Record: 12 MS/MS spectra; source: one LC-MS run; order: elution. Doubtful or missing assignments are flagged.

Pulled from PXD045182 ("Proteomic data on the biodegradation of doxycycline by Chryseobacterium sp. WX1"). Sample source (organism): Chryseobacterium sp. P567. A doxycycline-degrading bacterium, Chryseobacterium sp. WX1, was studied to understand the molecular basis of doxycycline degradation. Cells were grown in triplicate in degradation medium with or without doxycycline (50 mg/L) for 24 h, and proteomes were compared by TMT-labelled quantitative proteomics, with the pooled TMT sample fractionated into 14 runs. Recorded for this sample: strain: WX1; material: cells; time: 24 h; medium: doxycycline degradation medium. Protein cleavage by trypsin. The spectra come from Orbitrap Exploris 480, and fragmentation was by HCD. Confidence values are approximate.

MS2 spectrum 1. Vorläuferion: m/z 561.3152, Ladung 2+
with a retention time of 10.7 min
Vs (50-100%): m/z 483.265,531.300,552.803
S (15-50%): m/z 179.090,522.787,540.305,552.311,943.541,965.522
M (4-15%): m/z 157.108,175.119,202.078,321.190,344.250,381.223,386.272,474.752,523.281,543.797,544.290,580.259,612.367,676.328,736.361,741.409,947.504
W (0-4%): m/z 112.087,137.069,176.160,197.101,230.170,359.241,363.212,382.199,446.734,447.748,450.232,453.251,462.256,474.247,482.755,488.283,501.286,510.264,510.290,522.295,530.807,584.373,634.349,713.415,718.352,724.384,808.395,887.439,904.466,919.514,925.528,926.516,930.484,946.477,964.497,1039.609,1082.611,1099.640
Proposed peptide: none found

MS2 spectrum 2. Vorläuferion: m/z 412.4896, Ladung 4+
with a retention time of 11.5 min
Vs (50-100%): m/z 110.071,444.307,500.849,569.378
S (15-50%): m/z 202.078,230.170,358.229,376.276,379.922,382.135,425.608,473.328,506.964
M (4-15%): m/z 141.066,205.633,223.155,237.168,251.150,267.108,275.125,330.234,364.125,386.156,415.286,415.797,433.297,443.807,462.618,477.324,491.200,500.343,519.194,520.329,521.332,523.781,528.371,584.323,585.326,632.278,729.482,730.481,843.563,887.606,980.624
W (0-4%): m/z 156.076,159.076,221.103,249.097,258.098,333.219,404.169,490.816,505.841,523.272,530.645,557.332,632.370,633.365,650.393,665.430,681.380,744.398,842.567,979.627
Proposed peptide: GADEHHIGK(tmt)PK(tmt)
Match probability: 99%
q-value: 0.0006; Order not shown by the fragments: D3-E4
Ion assignments: 110.071: imm(H) | 223.155: internal HI-CO | 230.170: tag ion | 237.168: y2^2+ | 249.097: internal EH-H2O | 251.150: internal HI | 267.108: internal EH | 275.125: internal HH | 364.125: internal DEH-H2O | 376.276: y1 | 379.922: y6^3+ | 382.135: internal DEH | 386.156: internal EHH-H2O | 404.169: internal EHH | 415.286: internal GK(tmt) | 415.797: y3^2+ | 425.608: y7^3+ | 444.307: y4^2+ | 473.328: y2 | 500.849: y5^2+ | 506.964: y9^3+ | 519.194: internal DEHH | 528.371: internal IGK(tmt) | 530.645: y10^3+ | 569.378: y6^2+ | 665.430: internal HIGK(tmt) | 887.606: y4

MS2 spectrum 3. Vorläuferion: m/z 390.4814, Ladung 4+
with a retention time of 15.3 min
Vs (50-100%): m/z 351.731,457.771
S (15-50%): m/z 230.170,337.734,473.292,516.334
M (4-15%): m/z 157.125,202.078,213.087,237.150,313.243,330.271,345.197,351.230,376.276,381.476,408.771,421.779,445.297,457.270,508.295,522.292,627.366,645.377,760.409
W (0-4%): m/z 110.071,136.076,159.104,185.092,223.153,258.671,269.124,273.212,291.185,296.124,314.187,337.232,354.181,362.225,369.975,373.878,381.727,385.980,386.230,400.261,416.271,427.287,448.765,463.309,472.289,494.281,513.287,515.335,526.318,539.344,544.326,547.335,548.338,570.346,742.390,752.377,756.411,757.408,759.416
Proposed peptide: (tmt)-DK(tmt)PDEAS(-h2o)K(tmt)
Match probability: 90%
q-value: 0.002; Order not shown by the fragments: none
Ion assignments: 185.092: internal PD-CO | 213.087: internal PD | 223.153: y2^2+ | 230.170: tag ion | 258.671: y3^2+ | 314.187: y4-H2O^2+ | 345.197: b1 | 351.731: b2^2+ | 376.276: y1 | 385.980: p-H2O^4+ | 386.230: p-H2O^4+ isotope | 400.261: b3^2+ | 427.287: y2-H2O | 445.297: y2 | 448.765: b4-H2O^2+ | 457.771: b4^2+ | 513.287: b5-H2O^2+ | 516.334: y3 | 522.292: b5^2+ | 570.346: internal K(tmt)PD | 627.366: y4-H2O | 645.377: y4 | 742.390: y5-H2O | 760.409: y5

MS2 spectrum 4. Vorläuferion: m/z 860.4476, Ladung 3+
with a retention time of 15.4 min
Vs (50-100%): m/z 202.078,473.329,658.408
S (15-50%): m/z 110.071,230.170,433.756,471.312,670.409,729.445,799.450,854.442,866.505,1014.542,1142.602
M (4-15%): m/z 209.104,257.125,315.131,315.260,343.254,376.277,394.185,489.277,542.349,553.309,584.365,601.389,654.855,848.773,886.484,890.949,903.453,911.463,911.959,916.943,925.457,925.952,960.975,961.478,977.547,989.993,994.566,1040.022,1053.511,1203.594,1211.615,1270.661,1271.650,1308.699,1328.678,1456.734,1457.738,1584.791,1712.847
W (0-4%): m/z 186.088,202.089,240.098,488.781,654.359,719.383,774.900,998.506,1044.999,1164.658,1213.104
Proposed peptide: (tmt)-LQAQESQQQ(deam)GQQQHAGQPK(tmt) via the M+1 peak
Match probability: 80%
Close rivals: (tmt)-LQAQESQQQ(deam)GQQ(deam)QHAGQPK(tmt), 5%; anything else, 15%
From protein: Type VI secretion system contractile sheath protein TssC (EU348_16560, A0A411DQQ7); Position in protein: 5-23
Ion assignments for the leading candidate: 110.071: imm(H) | 186.088: internal GQ | 209.104: internal HA | 230.170: tag ion | 257.125: internal QQ | 315.131: internal QQ(deam)G | 315.260: a1 | 343.254: b1 | 376.277: y1 | 394.185: internal QQH | 433.756: y6^2+ | 471.312: b2 | 473.329: y2 | 489.277: y7-NH3^2+ | 542.349: b3 | 553.309: y8-NH3^2+ | 584.365: y3-NH3 | 601.389: y3 | 654.359: y10^2+ | 654.855: y10^2+ isotope | 658.408: y4 | 670.409: b4 | 729.445: y5 | 799.450: b5 | 854.442: p-NH3^3+ | 866.505: y6 | 886.484: b6 | 916.943: b14-NH3^2+ | 925.457: b14^2+ | 925.952: b14^2+ isotope | 960.975: b15^2+ | 961.478: b15^2+ isotope | 977.547: y7-NH3 | 994.566: y7 | 1014.542: b7 | 1044.999: b17-NH3^2+ | 1053.511: b17^2+ | 1142.602: b8 | 1271.650: b9 | 1328.678: b10 | 1456.734: b11 | 1457.738: b11 isotope | 1584.791: b12 | 1712.847: b13

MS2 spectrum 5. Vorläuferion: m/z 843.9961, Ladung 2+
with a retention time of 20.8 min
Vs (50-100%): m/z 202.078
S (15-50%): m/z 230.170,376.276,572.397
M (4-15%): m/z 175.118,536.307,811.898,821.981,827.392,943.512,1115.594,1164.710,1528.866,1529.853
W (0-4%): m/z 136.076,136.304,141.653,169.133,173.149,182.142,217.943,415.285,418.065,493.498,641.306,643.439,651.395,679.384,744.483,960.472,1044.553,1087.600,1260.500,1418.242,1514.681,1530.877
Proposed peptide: K(tmt)GTYTYTAPVK(tmt)
Match probability: 55%
Close rivals: (tmt)-KGTYTYTAPVK(tmt), 35%
These differ only in where the modification sits.
Ion assignments for the leading candidate: 136.076: imm(Y) | 230.170: tag ion | 376.276: y1 | 415.285: b2 | 572.397: y3 | 643.439: y4 | 744.483: y5 | 943.512: b6 | 1044.553: b7 | 1087.600: a8 | 1115.594: b8

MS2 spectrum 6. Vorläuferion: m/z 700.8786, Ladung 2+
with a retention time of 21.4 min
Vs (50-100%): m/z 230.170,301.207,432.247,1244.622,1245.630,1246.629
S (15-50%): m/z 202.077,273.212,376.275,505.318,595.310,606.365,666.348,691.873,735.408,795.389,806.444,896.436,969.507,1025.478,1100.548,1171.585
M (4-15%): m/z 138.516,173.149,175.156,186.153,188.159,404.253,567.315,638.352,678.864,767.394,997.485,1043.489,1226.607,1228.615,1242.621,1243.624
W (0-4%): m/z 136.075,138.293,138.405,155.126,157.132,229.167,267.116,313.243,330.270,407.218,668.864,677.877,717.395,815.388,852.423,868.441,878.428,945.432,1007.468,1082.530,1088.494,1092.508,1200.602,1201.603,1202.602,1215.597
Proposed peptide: (tmt)-AMYAETEK(tmt)
Match probability: 99%
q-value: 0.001; Order not shown by the fragments: none
Ion assignments: 136.075: imm(Y) | 230.170: tag ion | 273.212: a1 | 301.207: b1 | 376.275: y1 | 404.253: a2 | 432.247: b2 | 505.318: y2 | 567.315: a3 | 595.310: b3 | 606.365: y3 | 638.352: a4 | 666.348: b4 | 691.873: p-H2O^2+ | 717.395: y4-H2O | 735.408: y4 | 767.394: a5 | 795.389: b5 | 806.444: y5 | 868.441: a6 | 878.428: b6-H2O | 896.436: b6 | 969.507: y6 | 997.485: a7 | 1007.468: b7-H2O | 1025.478: b7 | 1082.530: y7-H2O | 1100.548: y7

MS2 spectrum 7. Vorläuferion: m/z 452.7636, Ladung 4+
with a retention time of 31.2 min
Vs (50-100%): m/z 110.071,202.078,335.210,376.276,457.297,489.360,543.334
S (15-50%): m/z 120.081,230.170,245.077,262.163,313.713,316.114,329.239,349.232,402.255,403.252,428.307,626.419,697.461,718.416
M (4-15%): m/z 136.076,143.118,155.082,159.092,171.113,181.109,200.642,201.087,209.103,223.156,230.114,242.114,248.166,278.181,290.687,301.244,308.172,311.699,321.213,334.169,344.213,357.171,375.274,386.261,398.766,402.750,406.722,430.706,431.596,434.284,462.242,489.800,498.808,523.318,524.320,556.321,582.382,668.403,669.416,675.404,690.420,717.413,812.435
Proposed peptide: (tmt)-VVDT(-h2o)ADEAVAHIK(tmt)
Match probability: 80%
Close rivals: (tmt)-VVDTAD(-h2o)EAVAHIK(tmt), 5%; anything else, 15%
These differ only in where the modification sits.
Ion assignments for the leading candidate: 110.071: imm(H) | 143.118: internal AV-CO | 155.082: internal T(-h2o)A | 171.113: internal AV | 181.109: internal AH-CO | 201.087: internal EA | 209.103: internal AH | 230.170: tag ion | 245.077: internal DE | 301.244: a1 | 308.172: internal VAH | 313.713: y3^2+ | 316.114: internal ADE | 329.239: b1 | 349.232: y4^2+ | 376.276: y1 | 398.766: y5^2+ | 428.307: b2 | 434.284: y6^2+ | 489.360: y2 | 489.800: y7-H2O^2+ | 498.808: y7^2+ | 543.334: b3 | 556.321: y8^2+ | 626.419: y3 | 697.461: y4 | 812.435: b6

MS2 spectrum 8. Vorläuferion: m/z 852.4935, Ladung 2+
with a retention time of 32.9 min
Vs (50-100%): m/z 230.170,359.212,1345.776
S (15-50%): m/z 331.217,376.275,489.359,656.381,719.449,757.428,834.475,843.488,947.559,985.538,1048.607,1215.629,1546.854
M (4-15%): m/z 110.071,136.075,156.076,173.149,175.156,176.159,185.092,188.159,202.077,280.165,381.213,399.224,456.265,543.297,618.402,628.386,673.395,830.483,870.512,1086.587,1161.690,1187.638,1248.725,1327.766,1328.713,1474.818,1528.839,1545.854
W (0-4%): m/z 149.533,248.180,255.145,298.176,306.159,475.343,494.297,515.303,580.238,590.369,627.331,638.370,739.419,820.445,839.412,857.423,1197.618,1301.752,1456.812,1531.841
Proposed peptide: unidentified

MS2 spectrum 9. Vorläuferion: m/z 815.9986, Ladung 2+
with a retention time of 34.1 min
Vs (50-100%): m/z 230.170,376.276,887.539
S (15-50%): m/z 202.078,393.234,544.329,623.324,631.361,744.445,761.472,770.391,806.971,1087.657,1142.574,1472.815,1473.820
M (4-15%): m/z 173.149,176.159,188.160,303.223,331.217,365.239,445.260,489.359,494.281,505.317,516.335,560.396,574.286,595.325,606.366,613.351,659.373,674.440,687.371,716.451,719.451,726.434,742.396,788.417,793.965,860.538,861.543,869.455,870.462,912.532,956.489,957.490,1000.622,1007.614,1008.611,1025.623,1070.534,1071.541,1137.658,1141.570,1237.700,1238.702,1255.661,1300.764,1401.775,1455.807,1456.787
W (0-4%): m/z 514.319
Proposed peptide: (tmt)-TNVSLPALTEK(tmt)
Match probability: 90%
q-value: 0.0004; Order not shown by the fragments: P6-A7
Ion assignments: 230.170: tag ion | 303.223: a1 | 331.217: b1 | 376.276: y1 | 445.260: b2 | 505.317: y2 | 516.335: a3 | 544.329: b3 | 606.366: y3 | 613.351: b4-H2O | 631.361: b4 | 716.451: a5 | 719.451: y4 | 726.434: b5-H2O | 744.445: b5 | 887.539: y6 | 912.532: b7 | 1000.622: y7 | 1007.614: b8-H2O | 1025.623: b8 | 1087.657: y8 | 1237.700: b10-H2O | 1300.764: y10

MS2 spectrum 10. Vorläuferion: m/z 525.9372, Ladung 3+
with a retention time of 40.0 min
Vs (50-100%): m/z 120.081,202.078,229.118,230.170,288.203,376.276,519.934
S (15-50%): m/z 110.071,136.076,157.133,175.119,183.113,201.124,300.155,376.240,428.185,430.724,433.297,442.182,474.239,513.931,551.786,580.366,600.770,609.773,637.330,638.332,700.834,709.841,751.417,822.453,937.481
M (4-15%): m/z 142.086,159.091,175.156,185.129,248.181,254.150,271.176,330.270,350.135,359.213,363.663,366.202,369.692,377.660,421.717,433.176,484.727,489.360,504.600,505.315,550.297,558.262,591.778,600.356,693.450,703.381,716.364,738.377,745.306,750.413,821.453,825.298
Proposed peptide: (tmt)-EDLEEIFGK(tmt) + a calcium ion in place of two protons (+37.947 Da) (site open)
Match probability: 90%
Ion assignments: 120.081: imm(F) | 230.170: tag ion | 359.213: b1 | 376.276: y1 | 421.717: y5-H2O^2+ | 430.724: y5^2+ | 433.297: y2 | 474.239: b2 | 519.934: p-H2O^3+ | 551.786: y7^2+ | 580.366: y3 | 693.450: y4 | 716.364: b4

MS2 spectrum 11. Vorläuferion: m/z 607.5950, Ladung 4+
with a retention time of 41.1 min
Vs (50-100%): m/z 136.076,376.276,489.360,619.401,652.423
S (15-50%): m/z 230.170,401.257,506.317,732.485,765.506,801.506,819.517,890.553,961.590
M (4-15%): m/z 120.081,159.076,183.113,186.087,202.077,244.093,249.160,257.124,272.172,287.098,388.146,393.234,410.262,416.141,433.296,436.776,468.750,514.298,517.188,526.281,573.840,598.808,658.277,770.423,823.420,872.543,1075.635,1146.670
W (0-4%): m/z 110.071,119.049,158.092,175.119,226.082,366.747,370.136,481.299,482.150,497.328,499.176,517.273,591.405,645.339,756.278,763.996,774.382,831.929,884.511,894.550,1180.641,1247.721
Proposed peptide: (tmt)-YLIISAANATN(deam)GNELYIK(tmt)
Match probability: 75%
Close rivals: (tmt)-YLIISAANATNGN(deam)ELYIK(tmt), 10%
Ion assignments for the leading candidate: 136.076: imm(Y) | 158.092: internal AN-CO | 159.076: internal SA | 186.087: internal AN | 226.082: internal NE-H2O | 230.170: tag ion | 244.093: internal NE | 257.124: internal AAN | 287.098: internal N(deam)GN | 376.276: y1 | 388.146: internal TN(deam)GN | 393.234: b1 | 416.141: internal N(deam)GNE | 489.360: y2 | 506.317: b2 | 591.405: a3 | 619.401: b3 | 652.423: y3 | 732.485: b4 | 765.506: y4 | 801.506: b5-H2O | 819.517: b5 | 872.543: b6-H2O | 890.553: b6 | 894.550: y5 | 961.590: b7 | 1075.635: b8 | 1146.670: b9 | 1180.641: y8 | 1247.721: b10

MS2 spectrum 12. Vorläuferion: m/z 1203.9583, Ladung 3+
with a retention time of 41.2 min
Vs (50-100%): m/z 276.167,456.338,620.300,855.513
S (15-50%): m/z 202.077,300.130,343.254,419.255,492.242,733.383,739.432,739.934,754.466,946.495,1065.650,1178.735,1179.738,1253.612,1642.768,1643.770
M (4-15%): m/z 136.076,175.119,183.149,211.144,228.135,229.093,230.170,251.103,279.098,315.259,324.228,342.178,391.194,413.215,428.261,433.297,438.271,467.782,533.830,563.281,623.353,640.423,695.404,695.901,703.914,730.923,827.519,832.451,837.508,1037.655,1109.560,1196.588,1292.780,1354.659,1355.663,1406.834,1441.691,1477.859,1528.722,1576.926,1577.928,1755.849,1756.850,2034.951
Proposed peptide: (tmt)-ILPSNTPILNNAVN(deam)YINSSNGTYTVVGATDTR
Match probability: 70%
Close rivals: (tmt)-ILPSNTPILNNAVNYINSSNGTYTVVGATDTR via the M+1 peak, 10%; (tmt)-ILPSNTPILNNAVNYIN(deam)SSNGTYTVVGATDTR, 10%
From protein: OmpA family protein (CRDW_16980, A0ABN7CDB3); Position in protein: 387-418
Ion assignments for the leading candidate: 136.076: imm(Y) | 175.119: y1 | 183.149: internal LP-CO | 211.144: internal LP | 228.135: internal LN | 229.093: internal NN | 230.170: tag ion | 251.103: internal N(deam)Y-CO | 276.167: y2 | 279.098: internal N(deam)Y | 300.130: internal NNA | 315.259: a1 | 324.228: internal PIL | 342.178: internal LNN | 343.254: b1 | 391.194: y3 | 413.215: internal LNNA | 438.271: internal PILN | 456.338: b2 | 492.242: y4 | 563.281: y5 | 620.300: y6 | 623.353: internal PILNNA | 640.423: b4 | 754.466: b5 | 827.519: a6 | 837.508: b6-H2O | 855.513: b6 | 1037.655: a8 | 1065.650: b8 | 1178.735: b9 | 1179.738: b9 isotope | 1292.780: b10 | 1354.659: y13 | 1355.663: y13 isotope | 1441.691: y14 | 1477.859: b12 | 1528.722: y15 | 1576.926: b13 | 1577.928: b13 isotope | 1642.768: y16 | 1643.770: y16 isotope | 1755.849: y17 | 1756.850: y17 isotope